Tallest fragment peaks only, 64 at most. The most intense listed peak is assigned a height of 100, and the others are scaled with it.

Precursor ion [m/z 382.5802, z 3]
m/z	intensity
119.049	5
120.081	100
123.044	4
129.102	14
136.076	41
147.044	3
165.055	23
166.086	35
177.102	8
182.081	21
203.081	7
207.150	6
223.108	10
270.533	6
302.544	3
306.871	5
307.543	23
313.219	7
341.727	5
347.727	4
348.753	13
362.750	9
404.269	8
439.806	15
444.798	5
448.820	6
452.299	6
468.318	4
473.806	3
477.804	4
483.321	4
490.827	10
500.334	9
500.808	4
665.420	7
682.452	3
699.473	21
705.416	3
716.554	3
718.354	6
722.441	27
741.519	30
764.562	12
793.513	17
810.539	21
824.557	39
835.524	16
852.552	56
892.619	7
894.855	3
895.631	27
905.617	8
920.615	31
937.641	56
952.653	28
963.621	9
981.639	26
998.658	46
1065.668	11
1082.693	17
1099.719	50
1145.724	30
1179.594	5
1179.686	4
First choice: KQRRIKLGF
How sure: 99%
Next best: nothing close
Modifications: none | Calculated monoisotopic mass: 1144.7193 Da | Error: -0.5 ppm | Explained intensity: 25% | Bond coverage: 4 of 8 | Order not shown by the fragments: K1-I5
Assigned peaks: 166.086 y_1 +F; 223.108 y_2 +G; 682.452 b_5; 341.727 b_5(2+); 810.539 b_6 +K; 490.827 b_8(2+) +LG; 500.808 y_8-17(2+); 120.081 b_2-18(2+); 665.420 b_5-17; 793.513 b_6-17; 905.617 b_7-18; 963.621 b_8-17; 1145.724 p

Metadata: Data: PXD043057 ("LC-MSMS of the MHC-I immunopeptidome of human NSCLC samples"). Biological source: Homo sapiens. Recorded for this sample: material: lung tumor tissue; clinical group: non-small cell lung carcinoma; extract: MHC class I immunoprecipitation (W6/32), eluted peptides. Enzyme: none (no digestion step). Acquisition was done on orbitrap.